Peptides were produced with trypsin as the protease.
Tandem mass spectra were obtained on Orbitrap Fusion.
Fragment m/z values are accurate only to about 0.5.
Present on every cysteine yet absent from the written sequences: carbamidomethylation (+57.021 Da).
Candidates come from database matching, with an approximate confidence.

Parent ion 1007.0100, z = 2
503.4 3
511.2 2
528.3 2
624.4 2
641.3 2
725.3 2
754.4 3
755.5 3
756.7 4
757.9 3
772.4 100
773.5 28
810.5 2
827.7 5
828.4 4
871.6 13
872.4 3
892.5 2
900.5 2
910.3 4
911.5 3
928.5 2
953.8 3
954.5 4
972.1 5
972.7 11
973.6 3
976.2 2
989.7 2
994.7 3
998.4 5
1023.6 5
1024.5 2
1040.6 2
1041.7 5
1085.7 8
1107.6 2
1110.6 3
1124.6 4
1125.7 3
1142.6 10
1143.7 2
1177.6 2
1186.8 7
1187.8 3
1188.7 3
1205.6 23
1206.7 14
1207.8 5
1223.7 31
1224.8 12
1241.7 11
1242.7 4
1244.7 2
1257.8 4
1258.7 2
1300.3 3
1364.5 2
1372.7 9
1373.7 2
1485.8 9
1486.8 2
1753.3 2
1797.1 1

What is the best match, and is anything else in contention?
NDQGIIDATLTVPGDLENK
Confidence in the match: 0.99
Alternative assignments: none

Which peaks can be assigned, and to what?
  503.4 y4+
  624.4 b6-NH3+
  641.3 b6+
  754.4 y7-H2O+
  756.7 b7+
  772.4 y7+
  773.5 y7+ isotope
  810.5 b8-NH3+
  827.7 b8+
  871.6 y8+
  872.4 y8+ isotope
  928.5 b9+
  954.5 y9-H2O+
  972.7 y9+
  973.6 y9+ isotope
  1023.6 b10-H2O+
  1041.7 b10+
  1085.7 y10+
  1124.6 b11-H2O+
  1142.6 b11+
  1143.7 b11+ isotope
  1186.8 y11+
  1187.8 y11+ isotope
  1223.7 b12-H2O+
  1241.7 b12+
  1242.7 b12+ isotope
  1257.8 y12+
  1258.7 y12+ isotope
  1372.7 y13+
  1373.7 y13+ isotope
  1485.8 y14+
  1486.8 y14+ isotope

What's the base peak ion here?
m/z 772.4 is due to y7+, that is, the last 7 residues (PGDLENK), charge 1+.

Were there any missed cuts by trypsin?
No missed sites.

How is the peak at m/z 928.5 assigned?
Ion b9+ is the peak at m/z 928.5: the first 9 residues (NDQGIIDAT), charge 1+.